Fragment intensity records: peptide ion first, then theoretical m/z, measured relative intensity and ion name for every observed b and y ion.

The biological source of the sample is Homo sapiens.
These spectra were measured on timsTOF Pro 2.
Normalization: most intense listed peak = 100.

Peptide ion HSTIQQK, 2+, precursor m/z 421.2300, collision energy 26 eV
  225.098:66.4% <b2+>
  275.171:75.4% <y2+>
  326.146:30.9% <b3+>
  403.230:44.6% <y3+>
  439.230:100.0% <b4+>
  516.314:45.5% <y4+>
  567.289:76.4% <b5+>
  617.362:22.7% <y5+>
  695.347:30.0% <b6+>
  704.394:53.6% <y6+>

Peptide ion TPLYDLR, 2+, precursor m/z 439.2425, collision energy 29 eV
  288.203:66.2% <y2+>
  312.192:3.6% <b3+>
  403.230:31.5% <y3+>
  475.255:13.4% <b4+>
  566.293:73.1% <y4+>
  679.377:100.0% <y5+>
  776.430:29.8% <y6+>

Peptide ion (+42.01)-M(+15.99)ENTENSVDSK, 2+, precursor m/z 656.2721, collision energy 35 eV
  234.145:100.0% <y2+>
  319.096:100.0% <b2+>
  349.172:48.1% <y3+>
  448.240:79.6% <y4+>
  534.186:72.2% <b4+>
  535.272:98.1% <y5+>
  649.315:75.9% <y6+>
  663.229:44.4% <b5+>
  778.358:42.6% <y7+>
  879.405:94.4% <y8+>
  1122.491:46.3% <y10+>

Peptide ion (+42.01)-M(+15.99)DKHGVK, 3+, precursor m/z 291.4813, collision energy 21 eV
  220.634:71.7% <y4++>
  246.181:41.7% <y2+>
  285.621:86.7% <b4++>
  303.203:100.0% <y3+>
  314.131:100.0% <b5++>
  363.666:50.0% <b6++>
  440.262:88.3% <y4+>
  570.234:45.0% <b4+>
  627.255:41.7% <b5+>
  726.324:38.3% <b6+>

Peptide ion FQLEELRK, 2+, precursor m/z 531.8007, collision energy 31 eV
  276.134:36.0% <b2+>
  416.298:37.0% <y3+>
  518.261:9.7% <b4+>
  545.341:16.0% <y4+>
  674.383:43.0% <y5+>
  787.467:100.0% <y6+>
  915.526:17.0% <y7+>
  916.489:12.0% <b7+>